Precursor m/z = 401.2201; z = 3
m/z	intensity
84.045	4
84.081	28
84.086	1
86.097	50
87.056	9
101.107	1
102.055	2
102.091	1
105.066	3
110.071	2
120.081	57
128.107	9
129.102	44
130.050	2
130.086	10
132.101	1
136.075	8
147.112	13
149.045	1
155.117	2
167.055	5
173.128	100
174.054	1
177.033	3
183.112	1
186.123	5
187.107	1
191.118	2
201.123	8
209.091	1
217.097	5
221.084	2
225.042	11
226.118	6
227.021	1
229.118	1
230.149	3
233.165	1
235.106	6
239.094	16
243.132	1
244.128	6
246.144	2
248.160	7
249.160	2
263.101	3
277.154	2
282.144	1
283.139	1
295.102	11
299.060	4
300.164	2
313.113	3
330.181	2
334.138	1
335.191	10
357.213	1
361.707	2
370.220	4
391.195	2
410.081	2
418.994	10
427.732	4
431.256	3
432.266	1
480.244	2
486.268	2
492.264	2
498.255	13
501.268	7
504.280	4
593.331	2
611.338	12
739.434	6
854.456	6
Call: SIFDKIYSTK - 99%
Theoretical neutral mass: 1200.6390 Da
Precursor error: -0.5 ppm
Cleavages seen: 8 of 9
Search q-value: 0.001
Protein: Vascular endothelial growth factor receptor 1 (FLT1, P17948)
Protein positions: 1070-1079
Interpreted peaks:
| m/z | ion |
|---|---|
| 84.08 | immonium K-NH3 |
| 86.10 | immonium L/I |
| 101.11 | immonium K |
| 120.08 | immonium F |
| 129.10 | y1-H2O |
| 130.09 | y1-NH3 |
| 136.08 | immonium Y |
| 147.11 | y1 |
| 173.13 | a2 |
| 183.11 | b2-H2O |
| 201.12 | b2 |
| 230.15 | y2-H2O |
| 235.11 | internal FD-CO |
| 244.13 | internal DK |
| 248.16 | y2 |
| 249.16 | internal IY-CO |
| 263.10 | internal FD |
| 277.15 | internal IY |
| 330.18 | b3-H2O |
| 335.19 | y3 |
| 357.21 | internal DKI |
| 361.71 | y6-NH3²⁺ |
| 370.22 | y6²⁺ |
| 391.20 | internal FDK |
| 427.73 | y7²⁺ |
| 480.24 | y4-H2O |
| 492.26 | y8-H2O²⁺ |
| 498.26 | y4 |
| 501.27 | y8²⁺ |
| 504.28 | internal IFDK |
| 593.33 | y5-H2O |
| 611.34 | y5 |
| 739.43 | y6 |
| 854.46 | y7 |

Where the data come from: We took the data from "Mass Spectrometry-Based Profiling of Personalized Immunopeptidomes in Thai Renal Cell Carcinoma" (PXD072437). This one is from Homo sapiens. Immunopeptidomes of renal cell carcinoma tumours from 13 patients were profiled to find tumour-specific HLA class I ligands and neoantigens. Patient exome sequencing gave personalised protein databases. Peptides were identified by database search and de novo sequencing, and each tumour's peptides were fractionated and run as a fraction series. Experimental condition: material: kidney tumour tissue; clinical group: renal cell carcinoma; extract: HLA class I immunopeptides (W6/32 immunoprecipitation); fraction: 4. Data were acquired on peptides that had not been treated with a protease. Spectra from Q Exactive HF.